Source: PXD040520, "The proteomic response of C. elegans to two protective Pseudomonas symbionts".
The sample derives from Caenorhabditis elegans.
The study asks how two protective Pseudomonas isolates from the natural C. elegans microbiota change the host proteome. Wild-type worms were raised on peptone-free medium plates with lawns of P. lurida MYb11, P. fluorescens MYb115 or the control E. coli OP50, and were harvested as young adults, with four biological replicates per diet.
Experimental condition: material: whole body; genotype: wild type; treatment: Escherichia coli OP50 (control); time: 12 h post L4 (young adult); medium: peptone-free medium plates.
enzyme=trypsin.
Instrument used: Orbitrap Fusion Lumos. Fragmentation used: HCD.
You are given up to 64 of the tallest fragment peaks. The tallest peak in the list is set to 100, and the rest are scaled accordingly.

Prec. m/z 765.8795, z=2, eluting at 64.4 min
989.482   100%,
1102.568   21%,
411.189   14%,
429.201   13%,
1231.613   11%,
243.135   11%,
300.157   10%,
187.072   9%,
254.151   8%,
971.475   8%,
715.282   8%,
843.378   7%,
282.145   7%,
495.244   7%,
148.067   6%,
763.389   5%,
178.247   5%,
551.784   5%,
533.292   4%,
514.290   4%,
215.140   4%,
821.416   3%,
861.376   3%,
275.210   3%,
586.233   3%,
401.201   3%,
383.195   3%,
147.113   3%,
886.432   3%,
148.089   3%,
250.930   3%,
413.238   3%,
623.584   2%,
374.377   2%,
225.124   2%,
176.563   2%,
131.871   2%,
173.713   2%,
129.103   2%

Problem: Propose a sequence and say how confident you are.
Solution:
1) EGLELPETEEEKK	almost certain

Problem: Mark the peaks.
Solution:
mz,ion
989.482,y8
1102.568,y9
411.189,b4-H2O
429.201,b4
1231.613,y10
243.135,int. LE
300.157,b3
187.072,b2
971.475,y8-H2O
715.282,int. PETEEE
282.145,b3-H2O
495.244,y8++
763.389,y6
551.784,y9++
533.292,y4
215.140,int. LE-CO
275.210,y2
147.113,y1
413.238,int. GLEL
225.124,int. LE-H2O
129.103,y1-H2O

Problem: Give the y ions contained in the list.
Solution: y1, y2, y4, y6, y8, y9 and y10.

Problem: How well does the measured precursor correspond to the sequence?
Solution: The theoretical m/z is 765.8803, which gives an error of -1.1 ppm.